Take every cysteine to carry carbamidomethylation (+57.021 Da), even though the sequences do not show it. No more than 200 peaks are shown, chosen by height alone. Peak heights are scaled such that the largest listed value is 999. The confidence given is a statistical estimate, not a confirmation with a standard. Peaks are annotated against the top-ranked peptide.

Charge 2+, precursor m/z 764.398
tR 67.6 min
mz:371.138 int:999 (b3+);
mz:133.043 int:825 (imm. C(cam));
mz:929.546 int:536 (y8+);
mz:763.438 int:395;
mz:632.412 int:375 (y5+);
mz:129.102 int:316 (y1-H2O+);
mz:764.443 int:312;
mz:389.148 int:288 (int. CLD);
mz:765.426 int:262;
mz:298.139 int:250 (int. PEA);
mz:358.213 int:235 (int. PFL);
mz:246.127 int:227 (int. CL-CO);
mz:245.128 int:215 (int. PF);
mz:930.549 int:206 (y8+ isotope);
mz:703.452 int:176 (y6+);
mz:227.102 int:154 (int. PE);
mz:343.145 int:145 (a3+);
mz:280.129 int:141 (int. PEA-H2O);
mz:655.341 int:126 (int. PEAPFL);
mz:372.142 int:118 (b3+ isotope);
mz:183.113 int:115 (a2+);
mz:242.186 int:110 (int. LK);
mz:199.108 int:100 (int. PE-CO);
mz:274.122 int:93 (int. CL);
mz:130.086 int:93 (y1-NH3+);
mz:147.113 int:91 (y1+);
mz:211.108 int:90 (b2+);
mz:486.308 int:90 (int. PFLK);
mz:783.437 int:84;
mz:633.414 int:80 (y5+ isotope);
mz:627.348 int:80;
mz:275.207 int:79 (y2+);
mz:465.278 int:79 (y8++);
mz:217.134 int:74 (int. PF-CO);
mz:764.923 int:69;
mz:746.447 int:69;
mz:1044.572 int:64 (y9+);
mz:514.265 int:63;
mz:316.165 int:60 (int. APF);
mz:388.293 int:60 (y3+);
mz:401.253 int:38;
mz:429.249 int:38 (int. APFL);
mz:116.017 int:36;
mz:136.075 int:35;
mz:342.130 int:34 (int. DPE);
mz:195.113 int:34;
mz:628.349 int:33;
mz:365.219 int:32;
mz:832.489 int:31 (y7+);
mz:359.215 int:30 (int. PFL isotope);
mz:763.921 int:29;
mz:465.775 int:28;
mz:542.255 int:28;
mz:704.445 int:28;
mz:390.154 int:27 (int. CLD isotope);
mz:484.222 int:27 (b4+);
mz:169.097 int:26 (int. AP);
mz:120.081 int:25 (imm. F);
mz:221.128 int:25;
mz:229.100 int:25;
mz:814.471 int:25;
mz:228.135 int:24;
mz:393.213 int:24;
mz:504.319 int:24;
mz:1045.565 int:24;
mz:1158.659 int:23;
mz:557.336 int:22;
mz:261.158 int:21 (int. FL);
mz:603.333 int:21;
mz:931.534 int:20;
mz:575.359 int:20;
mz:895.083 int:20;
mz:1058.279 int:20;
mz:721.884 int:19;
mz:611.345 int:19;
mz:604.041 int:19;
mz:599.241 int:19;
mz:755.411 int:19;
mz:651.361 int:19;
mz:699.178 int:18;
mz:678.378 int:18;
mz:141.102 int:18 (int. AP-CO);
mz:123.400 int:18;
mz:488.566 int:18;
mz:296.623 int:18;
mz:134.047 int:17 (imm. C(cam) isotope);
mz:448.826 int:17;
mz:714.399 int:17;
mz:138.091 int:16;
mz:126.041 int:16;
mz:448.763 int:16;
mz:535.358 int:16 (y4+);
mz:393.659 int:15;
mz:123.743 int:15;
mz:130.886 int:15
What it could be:
1. (-17.03)-QVCLDPEAPFLKK (0.99)
Modifications: cyclisation to pyroglutamate on the N-terminus | Calculated mass: 1526.7803 Da | Intensity explained: 75% | Bonds covered: 11 of 12 | Organism: Homo sapiens | Stretches of unproven order: Q1-V2

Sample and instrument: The sample under study is from Homo sapiens. Proteome profiling of primary human endothelial cells and fibroblasts activated with interleukin 1-beta, fractionated into secreted, cytoplasmic and nuclear proteins, to define cell type-specific inflammatory signatures. This dataset holds the secreted proteins (supernatant) of stimulated dermal fibroblasts, three biological replicates each injected twice. The sample: material: cell culture supernatant; extract: secreted protein fraction; treatment: interleukin 1-beta; method: data-dependent LC-MS/MS, Q Exactive, label-free. Protease: trypsin. Ion dissociation was performed by HCD.